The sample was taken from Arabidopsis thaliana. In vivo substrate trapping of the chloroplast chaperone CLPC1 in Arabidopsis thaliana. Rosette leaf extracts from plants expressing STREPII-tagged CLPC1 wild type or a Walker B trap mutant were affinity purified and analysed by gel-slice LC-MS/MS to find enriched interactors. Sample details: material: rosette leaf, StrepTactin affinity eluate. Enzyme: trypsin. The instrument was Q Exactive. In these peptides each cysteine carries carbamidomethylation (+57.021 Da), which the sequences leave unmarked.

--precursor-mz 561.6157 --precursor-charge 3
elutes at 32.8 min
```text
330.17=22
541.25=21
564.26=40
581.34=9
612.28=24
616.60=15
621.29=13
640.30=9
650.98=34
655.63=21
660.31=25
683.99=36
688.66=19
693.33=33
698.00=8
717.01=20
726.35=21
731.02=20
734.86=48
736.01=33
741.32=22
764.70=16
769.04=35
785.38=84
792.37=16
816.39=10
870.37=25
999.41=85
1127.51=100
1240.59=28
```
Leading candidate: ITDIIKEEEASFCK
Probability correct: 99%
Mods: only the fixed ones
Elemental formula: C73H119N17O26S
Calculated mass: 1681.8233 Da
Explained intensity: 58%
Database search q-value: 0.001
Neutral mass: 1681.825 Da
Residues the ladder does not order: S11-K14
Explained peaks:
b3 330.17
y4 541.25
y9(2+) 564.26
y5 612.28
y12-NH3(2+) 726.35
y12(2+) 734.86
y6 741.32
y13(2+) 785.38
y7 870.37
y8 999.41
y9 1127.51
y10 1240.59